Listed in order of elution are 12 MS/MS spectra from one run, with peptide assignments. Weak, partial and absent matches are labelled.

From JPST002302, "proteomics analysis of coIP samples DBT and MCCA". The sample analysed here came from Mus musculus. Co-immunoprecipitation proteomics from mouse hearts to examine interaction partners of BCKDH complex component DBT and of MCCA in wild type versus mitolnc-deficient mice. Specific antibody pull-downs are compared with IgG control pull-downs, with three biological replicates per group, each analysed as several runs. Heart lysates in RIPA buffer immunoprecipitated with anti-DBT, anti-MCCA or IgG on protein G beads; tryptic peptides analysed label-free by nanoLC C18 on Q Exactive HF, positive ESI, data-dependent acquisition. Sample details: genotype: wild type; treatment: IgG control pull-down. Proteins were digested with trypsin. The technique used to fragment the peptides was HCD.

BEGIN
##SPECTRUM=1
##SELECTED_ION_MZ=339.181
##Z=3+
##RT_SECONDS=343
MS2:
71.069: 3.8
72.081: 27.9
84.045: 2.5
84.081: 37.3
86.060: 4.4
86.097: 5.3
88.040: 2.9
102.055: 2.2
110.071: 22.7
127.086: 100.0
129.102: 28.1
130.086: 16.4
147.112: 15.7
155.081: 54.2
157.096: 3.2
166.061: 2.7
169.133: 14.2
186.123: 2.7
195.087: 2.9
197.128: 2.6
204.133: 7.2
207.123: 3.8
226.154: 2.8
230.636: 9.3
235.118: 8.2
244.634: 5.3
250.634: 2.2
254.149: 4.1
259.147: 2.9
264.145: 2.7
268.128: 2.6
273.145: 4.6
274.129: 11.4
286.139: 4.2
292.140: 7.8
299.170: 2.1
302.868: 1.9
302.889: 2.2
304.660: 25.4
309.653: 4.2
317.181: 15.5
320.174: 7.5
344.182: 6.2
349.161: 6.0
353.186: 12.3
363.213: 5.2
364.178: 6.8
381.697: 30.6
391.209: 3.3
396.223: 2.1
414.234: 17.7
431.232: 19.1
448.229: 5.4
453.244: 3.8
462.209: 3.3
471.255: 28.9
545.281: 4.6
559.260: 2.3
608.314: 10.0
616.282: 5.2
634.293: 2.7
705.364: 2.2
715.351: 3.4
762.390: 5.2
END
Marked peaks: 127.086 -> a_2 | 155.081 -> b_2 | 84.081 -> immonium K-NH3 | 381.697 -> y_8^2 | 471.255 -> y_5 | 129.102 -> y_1-H2O | 72.081 -> immonium V | 304.660 -> y_6^2 | 110.071 -> immonium H | 431.232 -> y_9^2 | 414.234 -> y_4 | 130.086 -> y_1-NH3 | 147.112 -> y_1 | 317.181 -> y_3 | 169.133 -> int(PV-CO) | 353.186 -> y_7^2 | 608.314 -> y_6 | 235.118 -> int(PH) | 292.140 -> int(GPH) | 320.174 -> y_10^3 | 204.133 -> y_2 | 349.161 -> int(GPHG) | 762.390 -> y_8 | 273.145 -> b_6^2 | 545.281 -> b_6 | 254.149 -> b_3 | 207.123 -> int(PH-CO) | 391.209 -> int(VGPH) | 157.096 -> int(VG) | 195.087 -> int(HG) | 226.154 -> a_3 | 186.123 -> y_2-H2O | 197.128 -> int(PV) | 268.128 -> int(GPP[+15.9949]) | 559.260 -> int(PHGPP[+15.9949]G) | 705.364 -> y_7 | 299.170 -> y_3-H2O | 396.223 -> y_4-H2O
Best candidate: GPVGPHGPP[+15.9949]GK (favoured, 75%)

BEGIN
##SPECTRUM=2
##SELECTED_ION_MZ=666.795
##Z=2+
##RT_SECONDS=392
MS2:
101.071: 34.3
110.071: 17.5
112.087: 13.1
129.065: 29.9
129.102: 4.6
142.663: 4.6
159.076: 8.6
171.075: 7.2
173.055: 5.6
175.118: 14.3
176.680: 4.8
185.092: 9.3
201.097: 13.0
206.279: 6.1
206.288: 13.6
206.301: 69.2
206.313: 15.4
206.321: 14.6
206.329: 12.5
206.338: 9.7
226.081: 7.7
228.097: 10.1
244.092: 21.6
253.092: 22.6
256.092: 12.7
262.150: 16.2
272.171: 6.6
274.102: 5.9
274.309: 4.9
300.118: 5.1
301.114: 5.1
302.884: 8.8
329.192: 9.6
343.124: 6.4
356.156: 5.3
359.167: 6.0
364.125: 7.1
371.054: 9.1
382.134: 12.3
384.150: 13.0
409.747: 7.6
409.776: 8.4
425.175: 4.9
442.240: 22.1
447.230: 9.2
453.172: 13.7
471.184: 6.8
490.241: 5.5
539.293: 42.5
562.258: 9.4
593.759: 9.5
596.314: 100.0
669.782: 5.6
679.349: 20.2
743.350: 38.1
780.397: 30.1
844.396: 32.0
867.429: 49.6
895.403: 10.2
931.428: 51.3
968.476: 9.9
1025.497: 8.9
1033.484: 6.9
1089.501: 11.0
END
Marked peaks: 596.314 -> y_6 | 931.428 -> y_9 | 867.429 -> y_9-CH4SO | 539.293 -> y_5 | 743.350 -> y_7 | 101.071 -> a_2 | 844.396 -> y_8 | 780.397 -> y_8-CH4SO | 129.065 -> b_2 | 442.240 -> y_4 | 244.092 -> b_3 | 679.349 -> y_7-CH4SO | 175.118 -> y_1 | 112.087 -> immonium R-NH3 | 384.150 -> b_5-H2O | 256.092 -> int(DGT-H2O) | 1089.501 -> y_11 | 968.476 -> y_10-CH4SO | 329.192 -> y_3 | 593.759 -> y_12-H2O^2 | 1025.497 -> y_11-CH4SO | 159.076 -> int(GT) | 226.081 -> b_3-H2O | 171.075 -> int(P[+15.9949]G) | 471.184 -> b_6-H2O | 272.171 -> y_2 | 274.102 -> int(DGT) | 173.055 -> int(DG) | 301.114 -> b_4
Best candidate: GADGTSTM[+15.9949]GPP[+15.9949]GPR (favoured, 75%)

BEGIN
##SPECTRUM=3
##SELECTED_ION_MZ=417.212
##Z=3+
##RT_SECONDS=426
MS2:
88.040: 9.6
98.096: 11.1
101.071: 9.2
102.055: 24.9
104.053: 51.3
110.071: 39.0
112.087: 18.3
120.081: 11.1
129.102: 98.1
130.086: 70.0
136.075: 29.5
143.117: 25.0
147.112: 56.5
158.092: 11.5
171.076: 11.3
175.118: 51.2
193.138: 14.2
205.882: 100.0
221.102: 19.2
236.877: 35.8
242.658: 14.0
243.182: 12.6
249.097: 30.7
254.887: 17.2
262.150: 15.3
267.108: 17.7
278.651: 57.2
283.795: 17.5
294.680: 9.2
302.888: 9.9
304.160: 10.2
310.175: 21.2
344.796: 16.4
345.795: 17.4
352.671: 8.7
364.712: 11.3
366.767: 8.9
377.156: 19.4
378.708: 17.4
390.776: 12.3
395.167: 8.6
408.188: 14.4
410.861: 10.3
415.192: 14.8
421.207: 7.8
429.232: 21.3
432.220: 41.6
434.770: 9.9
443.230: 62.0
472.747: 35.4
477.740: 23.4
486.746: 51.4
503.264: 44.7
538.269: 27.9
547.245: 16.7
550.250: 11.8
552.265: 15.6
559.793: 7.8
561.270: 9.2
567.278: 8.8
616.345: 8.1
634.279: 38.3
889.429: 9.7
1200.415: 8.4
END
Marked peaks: 104.053 -> immonium M | 175.118 -> y_1 | 503.264 -> b_5 | 432.220 -> b_4 | 634.279 -> y_5 | 102.055 -> immonium E | 112.087 -> immonium R-NH3 | 547.245 -> y_4 | 415.192 -> y_3-NH3 | 158.092 -> y_1-NH3 | 304.160 -> y_2 | 889.429 -> y_8 | 88.040 -> immonium D | 101.071 -> immonium Q | 616.345 -> b_6 | 559.793 -> y_10^2
Best candidate: MSK[+14.0157]AAISDQER (probable, 85%)
PTMs: methylation on K3
Monoisotopic mass: 1248.6132 Da
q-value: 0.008

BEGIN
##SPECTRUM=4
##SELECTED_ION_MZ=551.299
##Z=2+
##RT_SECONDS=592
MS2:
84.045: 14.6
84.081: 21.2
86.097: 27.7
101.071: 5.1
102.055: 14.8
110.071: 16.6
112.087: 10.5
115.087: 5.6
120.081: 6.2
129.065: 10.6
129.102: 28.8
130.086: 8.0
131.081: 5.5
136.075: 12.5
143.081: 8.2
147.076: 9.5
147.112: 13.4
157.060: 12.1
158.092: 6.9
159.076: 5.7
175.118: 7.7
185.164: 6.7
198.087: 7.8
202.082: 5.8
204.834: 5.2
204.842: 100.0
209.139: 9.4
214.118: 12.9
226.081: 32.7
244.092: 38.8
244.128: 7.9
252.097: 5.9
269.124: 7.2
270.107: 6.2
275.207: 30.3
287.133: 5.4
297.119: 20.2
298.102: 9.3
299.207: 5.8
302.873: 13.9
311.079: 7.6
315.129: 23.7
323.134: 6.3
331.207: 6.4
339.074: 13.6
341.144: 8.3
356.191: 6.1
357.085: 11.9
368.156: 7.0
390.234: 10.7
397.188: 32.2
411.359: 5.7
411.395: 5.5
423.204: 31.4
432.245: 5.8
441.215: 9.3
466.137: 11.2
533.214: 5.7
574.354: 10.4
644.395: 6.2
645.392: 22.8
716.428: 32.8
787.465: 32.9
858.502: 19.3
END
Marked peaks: 244.092 -> b_2 | 787.465 -> y_8 | 716.428 -> y_7 | 226.081 -> b_2-H2O | 275.207 -> y_2 | 129.102 -> y_1-H2O | 86.097 -> immonium L/I | 315.129 -> b_3 | 645.392 -> y_6 | 84.081 -> immonium K-NH3 | 297.119 -> b_3-H2O | 858.502 -> y_9 | 102.055 -> a_1 | 147.112 -> y_1 | 214.118 -> int(AAA) | 390.234 -> y_3 | 574.354 -> y_5 | 298.102 -> b_3-NH3 | 130.086 -> y_1-NH3 | 368.156 -> b_4-H2O | 287.133 -> a_3
Best candidate: [+42.0106]-SNAAAAALDKK (favoured, 70%)

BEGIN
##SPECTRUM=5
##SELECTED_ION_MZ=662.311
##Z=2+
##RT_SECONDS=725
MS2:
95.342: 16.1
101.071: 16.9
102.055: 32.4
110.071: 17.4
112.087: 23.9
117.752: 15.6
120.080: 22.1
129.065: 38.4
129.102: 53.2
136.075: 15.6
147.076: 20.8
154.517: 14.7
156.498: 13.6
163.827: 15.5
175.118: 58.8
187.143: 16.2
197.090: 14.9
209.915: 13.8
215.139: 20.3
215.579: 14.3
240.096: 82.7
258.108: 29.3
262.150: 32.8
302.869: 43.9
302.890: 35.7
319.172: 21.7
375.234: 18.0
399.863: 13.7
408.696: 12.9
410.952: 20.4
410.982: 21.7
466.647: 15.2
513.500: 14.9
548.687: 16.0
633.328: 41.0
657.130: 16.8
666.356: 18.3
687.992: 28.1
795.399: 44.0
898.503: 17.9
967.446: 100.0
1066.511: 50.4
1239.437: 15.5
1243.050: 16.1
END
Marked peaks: 967.446 -> y_8 | 240.096 -> b_2-H2O | 175.118 -> y_1 | 1066.511 -> y_9 | 795.399 -> y_6 | 102.055 -> a_1 | 258.108 -> b_2 | 112.087 -> immonium R-NH3 | 666.356 -> y_5 | 375.234 -> y_3 | 101.071 -> immonium Q | 136.075 -> immonium Y
Best candidate: EQVGDQ[+0.9840]YQTVR (secure, 98%)
PTMs: deamidation on Q6
Monoisotopic mass: 1322.6103 Da
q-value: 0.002

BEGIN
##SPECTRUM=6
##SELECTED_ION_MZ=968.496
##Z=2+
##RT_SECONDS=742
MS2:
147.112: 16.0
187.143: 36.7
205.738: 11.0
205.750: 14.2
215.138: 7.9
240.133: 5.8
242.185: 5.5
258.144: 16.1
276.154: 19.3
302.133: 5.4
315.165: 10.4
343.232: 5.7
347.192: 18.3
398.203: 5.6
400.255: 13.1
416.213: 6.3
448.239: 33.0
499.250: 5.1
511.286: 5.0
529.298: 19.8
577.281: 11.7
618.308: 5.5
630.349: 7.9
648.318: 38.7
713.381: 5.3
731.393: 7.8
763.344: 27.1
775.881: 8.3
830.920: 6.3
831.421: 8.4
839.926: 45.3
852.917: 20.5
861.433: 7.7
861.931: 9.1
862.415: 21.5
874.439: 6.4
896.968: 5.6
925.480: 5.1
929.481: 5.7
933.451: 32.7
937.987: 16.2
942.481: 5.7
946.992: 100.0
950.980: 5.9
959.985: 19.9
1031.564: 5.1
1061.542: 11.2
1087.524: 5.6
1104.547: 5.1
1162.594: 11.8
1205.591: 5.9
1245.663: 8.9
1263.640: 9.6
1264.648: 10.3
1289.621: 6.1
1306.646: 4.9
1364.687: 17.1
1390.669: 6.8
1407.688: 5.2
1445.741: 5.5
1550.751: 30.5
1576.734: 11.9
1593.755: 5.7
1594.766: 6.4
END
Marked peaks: 648.318 -> y_6 | 187.143 -> a_2 | 448.239 -> y_4 | 933.451 -> y_9 | 763.344 -> y_7 | 862.415 -> y_8 | 852.917 -> y_16-NH3^2 | 959.985 -> precursor-NH3^2 | 529.298 -> b_5 | 276.154 -> y_2 | 347.192 -> y_3 | 258.144 -> y_2-H2O | 147.112 -> y_1 | 400.255 -> b_4 | 1576.734 -> y_15-NH3 | 577.281 -> y_5 | 315.165 -> int(KGE) | 861.931 -> y_16^2 M+1 | 831.421 -> b_16^2 M+1 | 215.138 -> b_2 | 630.349 -> b_6 | 731.393 -> b_7 | 861.433 -> y_16^2 | 1390.669 -> y_13-NH3 | 1594.766 -> y_15 M+1 | 830.920 -> b_16^2 | 416.213 -> int(KGET) | 1289.621 -> y_12-NH3 | 1205.591 -> y_11 | 1593.755 -> y_15 | 343.232 -> b_3 | 1087.524 -> y_10-NH3 | 242.185 -> int(LK) | 302.133 -> int(AET) | 713.381 -> b_7-H2O | 1407.688 -> y_13 | 1104.547 -> y_10 | 511.286 -> b_5-H2O | 1306.646 -> y_12
Best candidate: TLKGETTTK[+43.0058]AVDAETAEK (probable, 90%)
PTMs: carbamylation on K9
Monoisotopic mass: 1934.9797 Da
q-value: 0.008

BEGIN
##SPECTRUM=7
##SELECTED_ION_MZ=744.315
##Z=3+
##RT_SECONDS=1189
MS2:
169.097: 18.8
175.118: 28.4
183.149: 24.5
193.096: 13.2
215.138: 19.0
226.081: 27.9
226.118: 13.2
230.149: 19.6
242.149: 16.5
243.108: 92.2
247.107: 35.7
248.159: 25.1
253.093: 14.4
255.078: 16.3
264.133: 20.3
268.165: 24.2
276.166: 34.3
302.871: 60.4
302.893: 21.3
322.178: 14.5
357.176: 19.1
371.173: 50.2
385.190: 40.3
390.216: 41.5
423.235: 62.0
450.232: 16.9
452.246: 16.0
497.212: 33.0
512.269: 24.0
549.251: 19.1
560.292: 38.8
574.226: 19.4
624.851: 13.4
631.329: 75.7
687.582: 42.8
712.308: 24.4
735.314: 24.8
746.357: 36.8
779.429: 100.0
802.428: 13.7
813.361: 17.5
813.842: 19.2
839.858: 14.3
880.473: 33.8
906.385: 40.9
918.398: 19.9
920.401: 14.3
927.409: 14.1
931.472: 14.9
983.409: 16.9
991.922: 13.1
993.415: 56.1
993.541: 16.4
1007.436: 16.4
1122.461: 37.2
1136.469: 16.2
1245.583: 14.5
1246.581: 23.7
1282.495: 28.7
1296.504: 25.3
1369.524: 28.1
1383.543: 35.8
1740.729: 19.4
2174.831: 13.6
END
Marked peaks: 631.329 -> y_5 | 423.235 -> y_3 | 993.415 -> y_8 | 371.173 -> b_3 | 906.385 -> y_7 | 560.292 -> y_4 | 746.357 -> y_6 | 1383.543 -> y_11 | 276.166 -> y_2 | 497.212 -> y_8^2 | 175.118 -> y_1 | 1296.504 -> y_10 | 735.314 -> b_7 | 268.165 -> int(PIG) | 1136.469 -> y_9
Best candidate: C[+57.0215]PIGYSGLSC[+57.0215]E[+14.0157]SC[+57.0215]DAHFTR (favoured, 80%)

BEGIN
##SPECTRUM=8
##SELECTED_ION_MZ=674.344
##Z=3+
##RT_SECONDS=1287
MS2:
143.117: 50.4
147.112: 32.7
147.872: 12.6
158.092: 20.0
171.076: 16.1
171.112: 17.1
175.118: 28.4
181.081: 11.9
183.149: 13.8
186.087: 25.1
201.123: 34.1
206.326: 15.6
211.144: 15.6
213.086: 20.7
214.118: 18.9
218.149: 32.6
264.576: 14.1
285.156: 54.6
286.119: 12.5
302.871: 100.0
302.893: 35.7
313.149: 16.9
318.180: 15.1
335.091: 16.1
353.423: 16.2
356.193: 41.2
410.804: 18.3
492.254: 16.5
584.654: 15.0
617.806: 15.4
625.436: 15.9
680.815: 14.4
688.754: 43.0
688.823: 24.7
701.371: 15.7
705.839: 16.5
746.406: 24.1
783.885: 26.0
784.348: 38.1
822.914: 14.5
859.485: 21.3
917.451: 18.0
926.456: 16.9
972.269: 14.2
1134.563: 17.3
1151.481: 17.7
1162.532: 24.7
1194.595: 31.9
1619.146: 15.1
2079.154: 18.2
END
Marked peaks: 285.156 -> b_3 | 143.117 -> a_2 | 356.193 -> b_4 | 201.123 -> y_2-NH3 | 147.112 -> y_1 | 218.149 -> y_2 | 1194.595 -> y_11 | 783.885 -> y_15^2 | 1162.532 -> b_12 | 746.406 -> y_7 | 859.485 -> y_8 | 917.451 -> y_18-NH3^2 | 171.112 -> b_2 | 705.839 -> y_13^2
Best candidate: AVNAVGVSEPSEISENVVAK with a sodium ion in place of a proton (+21.982 Da) (unlocalised) (probable, 90%)

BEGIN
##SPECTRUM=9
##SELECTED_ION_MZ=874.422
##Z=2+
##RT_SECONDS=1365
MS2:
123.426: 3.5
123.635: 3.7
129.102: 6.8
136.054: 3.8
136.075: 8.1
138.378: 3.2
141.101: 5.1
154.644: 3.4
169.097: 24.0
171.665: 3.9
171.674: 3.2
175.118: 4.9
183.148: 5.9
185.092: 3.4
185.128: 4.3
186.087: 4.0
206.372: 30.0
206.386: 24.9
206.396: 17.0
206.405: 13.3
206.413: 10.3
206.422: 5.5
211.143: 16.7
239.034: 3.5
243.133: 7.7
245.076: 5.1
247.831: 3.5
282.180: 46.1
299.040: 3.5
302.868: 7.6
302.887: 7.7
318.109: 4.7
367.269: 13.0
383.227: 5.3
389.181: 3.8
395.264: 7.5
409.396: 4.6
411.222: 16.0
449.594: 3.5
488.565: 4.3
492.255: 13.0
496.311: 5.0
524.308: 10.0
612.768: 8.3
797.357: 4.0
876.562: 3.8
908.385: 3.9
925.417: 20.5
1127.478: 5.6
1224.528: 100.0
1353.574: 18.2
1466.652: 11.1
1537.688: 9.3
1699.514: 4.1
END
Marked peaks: 1224.528 -> y_10 | 282.180 -> b_3 | 169.097 -> int(PA) | 925.417 -> y_7 | 1353.574 -> y_11 | 211.143 -> b_2 | 411.222 -> int(PAIE) | 367.269 -> a_4 | 1466.652 -> y_12 | 524.308 -> b_5 | 1537.688 -> y_13 | 612.768 -> y_10^2 | 136.075 -> immonium Y | 243.133 -> int(IE) | 395.264 -> b_4 | 183.148 -> a_2 | 1127.478 -> y_9 | 141.101 -> int(PA-CO) | 496.311 -> a_5 | 175.118 -> y_1 | 185.128 -> int(AI) | 797.357 -> y_6 | 186.087 -> int(QG) | 908.385 -> y_7-NH3 | 185.092 -> int(PS)
Best candidate: LPAIEPSDQGQ[+0.9840]YLC[+57.0215]R (probable, 90%)
PTMs: deamidation on Q11 and carbamidomethylation on C14
Monoisotopic mass: 1746.8247 Da
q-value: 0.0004

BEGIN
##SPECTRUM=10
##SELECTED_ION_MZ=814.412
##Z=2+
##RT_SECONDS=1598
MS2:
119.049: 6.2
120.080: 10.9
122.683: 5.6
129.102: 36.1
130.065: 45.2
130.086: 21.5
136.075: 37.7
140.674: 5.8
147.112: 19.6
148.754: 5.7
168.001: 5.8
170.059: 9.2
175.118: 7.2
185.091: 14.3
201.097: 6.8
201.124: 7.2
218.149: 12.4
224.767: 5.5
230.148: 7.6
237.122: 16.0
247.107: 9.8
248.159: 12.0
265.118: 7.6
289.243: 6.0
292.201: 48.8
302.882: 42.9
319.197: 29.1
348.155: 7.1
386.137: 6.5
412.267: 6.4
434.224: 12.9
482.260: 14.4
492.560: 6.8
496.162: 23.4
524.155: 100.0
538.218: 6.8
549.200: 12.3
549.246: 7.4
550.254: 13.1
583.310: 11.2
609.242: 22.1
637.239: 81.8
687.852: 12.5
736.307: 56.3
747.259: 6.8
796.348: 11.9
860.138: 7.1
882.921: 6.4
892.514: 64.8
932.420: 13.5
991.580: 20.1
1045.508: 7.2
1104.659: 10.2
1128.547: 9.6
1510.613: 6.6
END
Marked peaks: 524.155 -> b_4 | 637.239 -> b_5 | 892.514 -> y_8 | 736.307 -> b_6 | 136.075 -> immonium Y | 129.102 -> y_1-H2O | 319.197 -> y_3 | 496.162 -> a_4 | 609.242 -> a_5 | 130.086 -> y_1-NH3 | 991.580 -> y_9 | 147.112 -> y_1 | 237.122 -> int(TY-CO) | 482.260 -> y_4 | 932.420 -> b_8 | 218.149 -> y_2 | 583.310 -> y_5 | 1104.659 -> y_10 | 247.107 -> int(TY-H2O) | 1128.547 -> b_10-H2O | 265.118 -> int(TY) | 1045.508 -> b_9 | 201.124 -> y_2-NH3
Best candidate: C[+57.0215]N[-17.0265]EHLVPVLTYTAK (favoured, 70%)

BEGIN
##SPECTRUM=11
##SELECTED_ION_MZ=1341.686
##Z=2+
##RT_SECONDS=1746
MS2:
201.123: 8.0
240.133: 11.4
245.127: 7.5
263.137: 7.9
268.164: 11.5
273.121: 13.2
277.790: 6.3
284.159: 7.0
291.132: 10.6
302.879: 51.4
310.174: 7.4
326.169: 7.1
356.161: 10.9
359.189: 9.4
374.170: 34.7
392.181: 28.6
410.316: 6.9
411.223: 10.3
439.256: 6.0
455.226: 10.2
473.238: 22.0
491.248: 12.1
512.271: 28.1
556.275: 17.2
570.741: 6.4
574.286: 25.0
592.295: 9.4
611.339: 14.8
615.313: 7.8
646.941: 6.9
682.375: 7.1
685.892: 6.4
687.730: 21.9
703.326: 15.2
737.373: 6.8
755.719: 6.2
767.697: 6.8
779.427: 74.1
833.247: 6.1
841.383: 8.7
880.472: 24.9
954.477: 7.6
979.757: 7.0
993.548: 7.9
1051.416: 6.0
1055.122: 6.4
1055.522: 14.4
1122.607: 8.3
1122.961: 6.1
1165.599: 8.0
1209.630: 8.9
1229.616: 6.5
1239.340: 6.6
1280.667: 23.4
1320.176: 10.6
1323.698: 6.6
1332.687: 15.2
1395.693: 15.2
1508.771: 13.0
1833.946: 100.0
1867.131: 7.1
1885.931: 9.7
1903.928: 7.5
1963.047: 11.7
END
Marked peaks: 1833.946 -> y_17 | 779.427 -> y_7 | 374.170 -> b_3-H2O | 392.181 -> b_3 | 512.271 -> y_4 | 574.286 -> b_5-H2O | 880.472 -> y_8 | 1280.667 -> y_12 | 473.238 -> b_4-H2O | 703.326 -> b_6-H2O | 1332.687 -> precursor-H2O^2 | 1395.693 -> y_13 | 611.339 -> y_5 | 273.121 -> b_2-H2O | 1508.771 -> y_14 | 491.248 -> b_4 | 268.164 -> int(PAV) | 291.132 -> b_2 | 411.223 -> y_3 | 1885.931 -> b_17-H2O | 592.295 -> b_5 | 359.189 -> int(TEK) | 1209.630 -> y_11 | 1122.607 -> y_10 | 201.123 -> int(TV) | 993.548 -> y_9 | 263.137 -> a_2 | 1903.928 -> b_17 | 310.174 -> y_2 | 682.375 -> y_6 | 326.169 -> int(PEV) | 737.373 -> b_13^2 | 439.256 -> int(PEVI)
Best candidate: [+42.0106]-TFTVTEKPEVIDASELTPAVTTYK (probable, 90%)
PTMs: acetylation on the N-terminus
Monoisotopic mass: 2681.3687 Da
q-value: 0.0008

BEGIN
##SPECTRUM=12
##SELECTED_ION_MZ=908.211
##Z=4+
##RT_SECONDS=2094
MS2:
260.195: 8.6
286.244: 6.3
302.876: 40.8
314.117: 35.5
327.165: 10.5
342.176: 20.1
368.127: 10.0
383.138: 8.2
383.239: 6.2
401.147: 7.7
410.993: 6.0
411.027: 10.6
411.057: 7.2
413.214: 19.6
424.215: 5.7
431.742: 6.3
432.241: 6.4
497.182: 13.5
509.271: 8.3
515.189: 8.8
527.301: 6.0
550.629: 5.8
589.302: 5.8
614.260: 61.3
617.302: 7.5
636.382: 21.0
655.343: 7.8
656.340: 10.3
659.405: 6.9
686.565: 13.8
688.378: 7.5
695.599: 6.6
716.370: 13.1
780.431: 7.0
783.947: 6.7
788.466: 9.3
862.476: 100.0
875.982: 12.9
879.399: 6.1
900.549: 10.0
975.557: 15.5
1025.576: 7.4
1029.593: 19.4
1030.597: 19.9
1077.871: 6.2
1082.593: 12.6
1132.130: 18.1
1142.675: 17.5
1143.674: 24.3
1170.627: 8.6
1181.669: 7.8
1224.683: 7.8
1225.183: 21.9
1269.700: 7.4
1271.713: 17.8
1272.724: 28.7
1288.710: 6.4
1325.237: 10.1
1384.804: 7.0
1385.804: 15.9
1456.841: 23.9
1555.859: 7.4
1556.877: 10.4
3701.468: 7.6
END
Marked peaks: -
Best candidate: no reliable match